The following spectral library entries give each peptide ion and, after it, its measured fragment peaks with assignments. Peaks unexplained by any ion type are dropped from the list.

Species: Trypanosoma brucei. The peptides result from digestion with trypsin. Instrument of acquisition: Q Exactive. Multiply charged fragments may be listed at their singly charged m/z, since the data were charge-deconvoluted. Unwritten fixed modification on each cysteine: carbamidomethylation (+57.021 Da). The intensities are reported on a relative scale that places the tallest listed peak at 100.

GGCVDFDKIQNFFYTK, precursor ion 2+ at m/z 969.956
101.072/8 "imm Q";115.051/4 "b2";120.081/50 "imm F";129.103/52 "y1-H2O";130.087/19 "y1-NH3";133.043/23 "imm C(cam)";136.076/34 "imm Y";147.113/33 "y1";230.150/11 "y2-H2O";243.109/3 "internal-QN"
244.130/6 "internal-DK";247.086/7 "a3";248.162/32 "y2";275.081/57 "b3";374.149/7 "b4";411.225/36 "y3";489.178/7 "b5";558.296/16 "y4";636.241/3 "b6";705.360/10 "y5"
783.384/5 "y12 2+";819.411/13 "y6";929.455/3 "y7-H2O";930.447/11 "y7-NH3";947.464/19 "y7";974.441/7 "b9-H2O";992.457/12 "b9";1060.537/19 "y8";1120.503/7 "b10";1188.621/9 "y9"
1234.556/3 "b11";1303.671/11 "y10";1450.749/3 "y11";1565.738/10 "y12";1938.907/100 "parent"
How sure: 99%

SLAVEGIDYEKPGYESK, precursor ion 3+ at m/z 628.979
102.056/10 "imm E";129.103/23 "y1-H2O";130.087/4 "y1-NH3";136.076/19 "imm Y";143.118/26 "internal-AV-CO";147.113/6 "y1";171.113/16 "internal-AV";173.129/100 "a2";187.072/4 "internal-EG";201.124/52 "b2"
229.118/5 "internal-VE";234.145/12 "y2";254.150/3 "b3-H2O";272.161/27 "b3";282.146/3 "internal-AVE-H2O";286.140/8 "internal-VEG";293.113/2 "internal-YE";300.156/4 "internal-AVE";343.235/2 "a4";357.178/8 "internal-AVEG"
371.231/4 "b4";415.184/4 "internal-EGID";447.188/4 "internal-PGYE";662.316/6 "y6-H2O";680.327/43 "y6";808.418/18 "y7";937.468/9 "y8";1100.529/20 "y9";1215.556/36 "y10";1328.636/5 "y11"
1385.660/34 "y12";1496.691/17 "y13-H2O";1514.703/36 "y13";1613.774/16 "y14";1684.810/27 "y15"
How sure: 99%